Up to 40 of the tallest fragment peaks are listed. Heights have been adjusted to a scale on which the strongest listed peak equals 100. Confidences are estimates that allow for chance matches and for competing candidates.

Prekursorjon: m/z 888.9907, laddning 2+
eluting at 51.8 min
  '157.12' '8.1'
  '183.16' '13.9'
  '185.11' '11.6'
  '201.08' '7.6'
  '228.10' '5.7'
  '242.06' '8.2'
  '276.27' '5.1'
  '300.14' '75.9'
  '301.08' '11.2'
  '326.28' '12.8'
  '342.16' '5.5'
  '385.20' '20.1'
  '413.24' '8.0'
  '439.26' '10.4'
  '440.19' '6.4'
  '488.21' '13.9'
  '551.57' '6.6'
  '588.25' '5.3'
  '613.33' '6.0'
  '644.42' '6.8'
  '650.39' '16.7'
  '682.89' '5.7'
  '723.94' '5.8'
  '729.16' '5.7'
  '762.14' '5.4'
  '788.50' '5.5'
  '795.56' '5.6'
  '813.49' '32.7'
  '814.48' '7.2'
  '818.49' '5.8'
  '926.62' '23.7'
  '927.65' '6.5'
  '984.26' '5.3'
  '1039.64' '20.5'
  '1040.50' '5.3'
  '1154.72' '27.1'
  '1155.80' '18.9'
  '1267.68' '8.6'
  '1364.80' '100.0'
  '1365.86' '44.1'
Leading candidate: LADLPIDIIYSSSLTR
Est. probability: 99%
Mods: none; Calculated mass: 1775.9669 Da; Precursor error: -0.0 ppm; Source protein: Phosphoglycerate mutase (Ccel_0619, B8I776); Location: 44-59; Order taken from the database: L1-A2, S11-L14, T15-R16
What each peak is:
  '157.12' '8.1' <y1-H2O or a2>
  '183.16' '13.9' <unknown>
  '185.11' '11.6' <b2>
  '201.08' '7.6' <unknown>
  '228.10' '5.7' <unknown>
  '242.06' '8.2' <unknown>
  '276.27' '5.1' <y2>
  '300.14' '75.9' <b3>
  '301.08' '11.2' <unknown>
  '326.28' '12.8' <unknown>
  '342.16' '5.5' <unknown>
  '385.20' '20.1' <a4>
  '413.24' '8.0' <b4>
  '439.26' '10.4' <unknown>
  '440.19' '6.4' <unknown>
  '488.21' '13.9' <unknown>
  '551.57' '6.6' <unknown>
  '588.25' '5.3' <unknown>
  '613.33' '6.0' <unknown>
  '644.42' '6.8' <unknown>
  '650.39' '16.7' <y6>
  '682.89' '5.7' <y12^2+>
  '723.94' '5.8' <unknown>
  '729.16' '5.7' <unknown>
  '762.14' '5.4' <unknown>
  '788.50' '5.5' <unknown>
  '795.56' '5.6' <y7-H2O>
  '813.49' '32.7' <y7>
  '814.48' '7.2' <y7 iso1>
  '818.49' '5.8' <unknown>
  '926.62' '23.7' <y8>
  '927.65' '6.5' <y8 iso1>
  '984.26' '5.3' <unknown>
  '1039.64' '20.5' <y9>
  '1040.50' '5.3' <y9 iso1>
  '1154.72' '27.1' <y10>
  '1155.80' '18.9' <y10 iso1>
  '1267.68' '8.6' <y11>
  '1364.80' '100.0' <y12>
  '1365.86' '44.1' <y12 iso1>

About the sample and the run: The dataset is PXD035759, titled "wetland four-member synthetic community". Experimental condition: organism: Ruminiclostridium cellulolyticum + Desulfovibrio vulgaris + Methanospirillum hungatei + Methanosaeta concilii; strain: H10 + Hildenborough + JF-1 + GP6; material: cells (quad-culture cell pellet); medium: modified VM medium with 10 g/L cellulose. Digested with trypsin. Acquisition: HCD on LTQ Orbitrap Elite. Expect fragment mass errors of up to 0.5 m/z.